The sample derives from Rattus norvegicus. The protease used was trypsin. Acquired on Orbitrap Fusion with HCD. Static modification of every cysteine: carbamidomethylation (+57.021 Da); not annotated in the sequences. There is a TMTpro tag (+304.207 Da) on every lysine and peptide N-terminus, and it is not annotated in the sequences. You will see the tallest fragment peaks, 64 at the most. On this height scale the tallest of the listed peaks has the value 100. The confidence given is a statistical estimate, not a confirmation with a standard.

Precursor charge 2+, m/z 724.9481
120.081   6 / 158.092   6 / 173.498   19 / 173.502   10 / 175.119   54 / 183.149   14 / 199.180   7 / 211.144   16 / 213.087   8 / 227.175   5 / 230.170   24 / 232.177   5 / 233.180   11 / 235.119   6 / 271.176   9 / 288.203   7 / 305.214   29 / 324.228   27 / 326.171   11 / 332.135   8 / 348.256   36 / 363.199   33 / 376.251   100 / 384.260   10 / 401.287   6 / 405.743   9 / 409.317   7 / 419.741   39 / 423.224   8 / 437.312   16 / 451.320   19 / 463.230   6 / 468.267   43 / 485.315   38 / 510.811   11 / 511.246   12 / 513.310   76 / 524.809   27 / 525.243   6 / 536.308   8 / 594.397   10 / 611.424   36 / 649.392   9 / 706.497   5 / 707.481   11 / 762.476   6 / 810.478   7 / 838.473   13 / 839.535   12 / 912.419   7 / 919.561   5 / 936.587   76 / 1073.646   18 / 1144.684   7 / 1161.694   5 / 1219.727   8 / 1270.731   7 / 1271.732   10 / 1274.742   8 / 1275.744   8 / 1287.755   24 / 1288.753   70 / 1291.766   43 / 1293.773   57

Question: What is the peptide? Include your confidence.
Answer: AHPDLPILIR
Estimated confidence: 99%

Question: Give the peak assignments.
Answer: 175.12 y1, 288.20 y2, 401.29 y3, 611.42 y5, 839.54 y7, 936.59 y8, 1073.65 y9, 376.25 b1, 513.31 b2, 838.47 b5, 419.74 b5²⁺, 468.27 b6²⁺, 524.81 b7²⁺, 1161.69 b8, 158.09 y1-NH3, 271.18 y2-NH3, 384.26 y3-NH3, 594.40 y5-NH3, 707.48 y6-NH3, 919.56 y8-NH3, 348.26 a1, 485.32 a2, 810.48 a5, 183.15 int. LP-CO, 199.18 int. IL-CO, 211.14 int. LP, 213.09 int. PD, 227.18 int. IL, 235.12 int. HP, 324.23 int. LPI, 326.17 int. PDL, 423.22 int. PDLP, 437.31 int. LPIL, 463.23 int. HPDL, 536.31 int. PDLPI, 649.39 int. PDLPIL, 305.21 cleaved tag

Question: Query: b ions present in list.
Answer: b1, b2, b5, b6, b7 and b8.

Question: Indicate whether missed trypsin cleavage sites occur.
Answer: No missed sites.